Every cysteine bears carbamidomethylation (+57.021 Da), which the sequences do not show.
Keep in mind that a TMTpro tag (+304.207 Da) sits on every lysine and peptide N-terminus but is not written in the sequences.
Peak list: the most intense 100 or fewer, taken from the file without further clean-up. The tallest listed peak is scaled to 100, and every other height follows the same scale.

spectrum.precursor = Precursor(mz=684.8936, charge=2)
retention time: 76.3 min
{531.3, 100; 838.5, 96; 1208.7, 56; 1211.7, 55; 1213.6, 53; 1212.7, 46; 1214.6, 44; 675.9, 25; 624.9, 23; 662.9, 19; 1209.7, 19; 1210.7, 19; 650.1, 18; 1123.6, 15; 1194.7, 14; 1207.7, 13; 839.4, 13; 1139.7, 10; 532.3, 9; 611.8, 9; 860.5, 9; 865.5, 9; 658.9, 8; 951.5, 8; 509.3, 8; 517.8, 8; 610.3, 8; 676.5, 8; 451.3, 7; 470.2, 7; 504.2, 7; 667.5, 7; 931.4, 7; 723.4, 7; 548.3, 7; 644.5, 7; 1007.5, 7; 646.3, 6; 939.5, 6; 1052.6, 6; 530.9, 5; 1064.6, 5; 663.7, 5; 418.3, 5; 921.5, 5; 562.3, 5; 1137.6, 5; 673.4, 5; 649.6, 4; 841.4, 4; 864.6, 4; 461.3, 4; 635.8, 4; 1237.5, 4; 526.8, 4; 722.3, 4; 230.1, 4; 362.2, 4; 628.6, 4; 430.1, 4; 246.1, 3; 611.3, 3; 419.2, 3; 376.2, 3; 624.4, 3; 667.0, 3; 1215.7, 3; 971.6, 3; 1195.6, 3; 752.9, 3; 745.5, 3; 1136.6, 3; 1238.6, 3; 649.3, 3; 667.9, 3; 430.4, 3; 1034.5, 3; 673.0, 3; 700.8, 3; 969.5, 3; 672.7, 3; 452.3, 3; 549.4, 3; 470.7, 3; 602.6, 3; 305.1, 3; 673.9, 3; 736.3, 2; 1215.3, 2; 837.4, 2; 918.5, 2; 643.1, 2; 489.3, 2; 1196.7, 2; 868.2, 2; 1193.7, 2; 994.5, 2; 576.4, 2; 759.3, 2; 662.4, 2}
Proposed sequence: GFTLDTLAAR, 99%
Modifications: only the fixed ones
Precursor error: -0.5 ppm
Cleavages seen: 9 of 9
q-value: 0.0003
Annotation: 246.1 [y2]; 430.4 [y4]; 531.3 [y5]; 646.3 [y6]; 860.5 [y8]; 1007.5 [y9]; 362.2 [b1]; 509.3 [b2]; 610.3 [b3]; 723.4 [b4]; 838.5 [b5]; 939.5 [b6]; 1052.6 [b7]; 1123.6 [b8]; 1194.7 [b9]; 921.5 [b6-H2O]; 675.9 [p-H2O^2+]; 532.3 [y5 isotope]; 611.3 [b3 isotope]; 839.4 [b5 isotope]; 1195.6 [b9 isotope]

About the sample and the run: The sample was obtained from Streptomyces formicae. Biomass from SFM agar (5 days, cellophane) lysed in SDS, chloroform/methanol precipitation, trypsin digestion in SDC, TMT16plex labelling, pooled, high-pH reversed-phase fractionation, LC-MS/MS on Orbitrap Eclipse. Sample conditions: material: whole-cell biomass; medium: SFM agar; time: 5 days growth. Protease: trypsin. Fragmentation: CID; instrument: Orbitrap Eclipse. Low-resolution MS/MS; allow 0.5 m/z on fragment masses.